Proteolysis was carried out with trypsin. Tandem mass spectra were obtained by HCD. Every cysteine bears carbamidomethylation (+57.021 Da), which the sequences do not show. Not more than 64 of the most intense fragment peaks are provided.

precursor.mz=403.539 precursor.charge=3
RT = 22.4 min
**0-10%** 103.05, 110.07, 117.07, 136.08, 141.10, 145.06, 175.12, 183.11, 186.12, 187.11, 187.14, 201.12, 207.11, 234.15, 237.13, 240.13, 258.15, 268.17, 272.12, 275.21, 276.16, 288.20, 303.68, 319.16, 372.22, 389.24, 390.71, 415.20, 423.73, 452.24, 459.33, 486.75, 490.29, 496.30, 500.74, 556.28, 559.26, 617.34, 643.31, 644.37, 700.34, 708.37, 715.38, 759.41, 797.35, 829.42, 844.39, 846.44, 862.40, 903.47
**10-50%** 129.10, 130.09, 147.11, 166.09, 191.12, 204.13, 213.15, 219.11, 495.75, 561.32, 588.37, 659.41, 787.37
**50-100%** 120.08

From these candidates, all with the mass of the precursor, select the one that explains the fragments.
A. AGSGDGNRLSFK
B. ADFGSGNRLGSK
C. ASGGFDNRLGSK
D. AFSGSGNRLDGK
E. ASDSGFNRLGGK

D, namely AFSGSGNRLDGK.

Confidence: 0.99
Explained peaks: 117.07 (int(SG-CO)); 120.08 (imm(F)); 129.10 (y1-H2O); 130.09 (y1-NH3); 145.06 (int(SG)); 147.11 (y1); 186.12 (y2-H2O); 187.11 (y2-NH3); 191.12 (a2); 204.13 (y2); 219.11 (b2); 319.16 (y3); 423.73 (y8++); 452.24 (y9++); 486.75 (y10-H2O++); 495.75 (y10++); 759.41 (y7); 829.42 (y8-NH3); 846.44 (y8); 903.47 (y9)